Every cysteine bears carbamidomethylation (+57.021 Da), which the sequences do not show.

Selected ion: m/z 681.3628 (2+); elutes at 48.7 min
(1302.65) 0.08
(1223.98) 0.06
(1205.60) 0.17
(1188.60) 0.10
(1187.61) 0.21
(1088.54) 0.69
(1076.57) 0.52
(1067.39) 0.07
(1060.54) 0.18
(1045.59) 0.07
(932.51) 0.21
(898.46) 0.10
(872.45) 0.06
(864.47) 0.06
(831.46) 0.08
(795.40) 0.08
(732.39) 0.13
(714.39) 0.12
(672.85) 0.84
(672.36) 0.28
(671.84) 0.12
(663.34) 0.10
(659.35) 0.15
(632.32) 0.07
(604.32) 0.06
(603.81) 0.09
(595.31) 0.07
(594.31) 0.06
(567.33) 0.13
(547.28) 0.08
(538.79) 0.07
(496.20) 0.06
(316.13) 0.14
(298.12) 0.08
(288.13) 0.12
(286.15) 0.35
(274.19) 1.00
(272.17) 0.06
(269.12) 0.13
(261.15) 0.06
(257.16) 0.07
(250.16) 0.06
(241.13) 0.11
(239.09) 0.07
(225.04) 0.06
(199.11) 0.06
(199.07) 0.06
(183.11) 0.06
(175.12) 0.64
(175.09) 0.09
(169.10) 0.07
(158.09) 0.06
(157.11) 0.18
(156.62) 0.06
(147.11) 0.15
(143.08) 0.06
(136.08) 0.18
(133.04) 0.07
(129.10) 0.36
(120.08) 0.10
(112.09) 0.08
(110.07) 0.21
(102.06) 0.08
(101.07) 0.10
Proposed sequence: REPAIFTGSEVR
Est. probability: 99%
Mods: none
Calculated monoisotopic mass: 1360.7099 Da
Mass error: +0.8 ppm
Bonds covered: 8 of 11
Protein match: mitochondrial processing peptidase (AXG93_3873s1270, A0A176VI01)
Position in protein: 277-288
Organism: Marchantia polymorpha
Measured neutral mass: 1360.711 Da
Order not fixed by the main ion series: P3-I5, S9-E10
Ion assignments:
- y1, 175.12
- y2, 274.19
- y5, 547.28
- y7, 795.40
- y10, 1076.57
- y10^2, 538.79
- y11, 1205.60
- b2, 286.15
- b5, 567.33
- b6, 714.39
- b8, 872.45
- b10, 1088.54
- b11, 1187.61
- b11^2, 594.31
- y1-H2O, 157.11
- y1-NH3, 158.09
- y2-NH3, 257.16
- y11-NH3, 1188.60
- b2-NH3, 269.12
- a10, 1060.54
- prec-H2O^2, 672.36
- prec-NH3^2, 672.85
- int(PA), 169.10
- immonium E, 102.06
- immonium R-NH3, 112.09
- immonium F, 120.08

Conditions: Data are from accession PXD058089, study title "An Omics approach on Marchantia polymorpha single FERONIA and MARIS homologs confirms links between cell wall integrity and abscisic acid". The sample was prepared from Marchantia polymorpha. Conditions of this sample: run type: fraction series; material: thallus with rhizoids; pooled conditions: Tak-1, Tak-2, Mpfer-1, Mpmri-1; extract: strong cation exchange fractionation; fraction: SCX fraction 8. Digestion protease: trypsin. These are HCD spectra acquired on Q Exactive Plus.